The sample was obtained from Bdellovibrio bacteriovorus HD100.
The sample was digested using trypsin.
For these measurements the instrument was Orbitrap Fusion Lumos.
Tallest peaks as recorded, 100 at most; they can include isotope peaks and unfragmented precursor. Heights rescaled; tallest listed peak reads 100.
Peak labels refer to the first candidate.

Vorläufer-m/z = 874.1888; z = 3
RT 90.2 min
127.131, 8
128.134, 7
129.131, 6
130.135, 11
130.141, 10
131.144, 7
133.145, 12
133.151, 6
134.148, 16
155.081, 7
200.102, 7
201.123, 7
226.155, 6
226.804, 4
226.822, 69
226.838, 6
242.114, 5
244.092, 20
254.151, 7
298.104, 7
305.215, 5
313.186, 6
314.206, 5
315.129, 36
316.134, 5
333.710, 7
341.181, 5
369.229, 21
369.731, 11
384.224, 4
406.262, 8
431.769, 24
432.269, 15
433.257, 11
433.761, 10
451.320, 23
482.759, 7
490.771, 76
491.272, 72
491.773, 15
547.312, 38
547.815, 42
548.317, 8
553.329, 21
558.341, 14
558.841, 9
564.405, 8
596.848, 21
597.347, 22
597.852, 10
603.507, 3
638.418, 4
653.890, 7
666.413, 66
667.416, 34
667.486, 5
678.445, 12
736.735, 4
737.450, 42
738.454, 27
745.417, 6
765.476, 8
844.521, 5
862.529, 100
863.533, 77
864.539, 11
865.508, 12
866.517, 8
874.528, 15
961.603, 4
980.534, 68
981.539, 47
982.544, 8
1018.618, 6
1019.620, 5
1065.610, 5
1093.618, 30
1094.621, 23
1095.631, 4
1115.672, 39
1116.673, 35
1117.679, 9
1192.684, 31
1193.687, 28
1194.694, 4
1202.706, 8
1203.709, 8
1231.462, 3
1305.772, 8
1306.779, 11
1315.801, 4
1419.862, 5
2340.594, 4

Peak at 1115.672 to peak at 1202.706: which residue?
Gap: 87.034 | Match: serine (S) | Residue mass: 87.032

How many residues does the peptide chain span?
It contains 19 residues.

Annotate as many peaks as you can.
y1 +K(+304.21) (451.32) | y2 +L (564.41) | y3 +N (678.45) | y4 +S (765.48) | y5 +P (862.53) | y5++ (431.77) | y6 +V (961.60) | y7 +G (1018.62) | y8 +P (1115.67) | y8++ (558.34) | y9 +S (1202.71) | b1 +(+304.21)-T (406.26) | b2 +F (553.33) | b3 +I (666.41) | b4 +A (737.45) | b5 +Q (865.51) | b6 +D (980.53) | b7 +L (1093.62) | b8 +V (1192.68) | b9 +I (1305.77) | y5-H2O (844.52) | a3 (638.42) | internal PG (155.08) | internal AQ (200.10) | internal LS (201.12) | internal SPG (242.11) | internal QD (244.09) | internal PGV (254.15) | internal IAQ (313.19) | internal ILS (314.21) | internal AQD (315.13) | internal SPGV (341.18) | intact tag (305.22) | reporter ion (127.13) | reporter ion (128.13) | reporter ion (129.13) | reporter ion (130.14) | reporter ion (130.14) | reporter ion (131.14) | reporter ion (133.15) | reporter ion (133.15) | reporter ion (134.15) | internal AQD isotope (316.13) | y5++ isotope (432.27) | y8++ isotope (558.84) | b3 isotope (667.42) | b4 isotope (738.45) | y5 isotope (863.53) | y5 2nd isotope (864.54) | b5 isotope (866.52) | b6 isotope (981.54) | b6 2nd isotope (982.54) | y7 isotope (1019.62) | b7 isotope (1094.62) | b7 2nd isotope (1095.63) | y8 isotope (1116.67) | y8 2nd isotope (1117.68) | b8 isotope (1193.69) | b8 2nd isotope (1194.69) | y9 isotope (1203.71) | b9 isotope (1306.78)

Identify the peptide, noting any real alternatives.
{"(+304.21)-TFIAQDLVILSPGVPSNLK(+304.21)": "99%"}

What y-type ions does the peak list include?
y1, y2, y3, y4, y5, y6, y7, y8 and y9.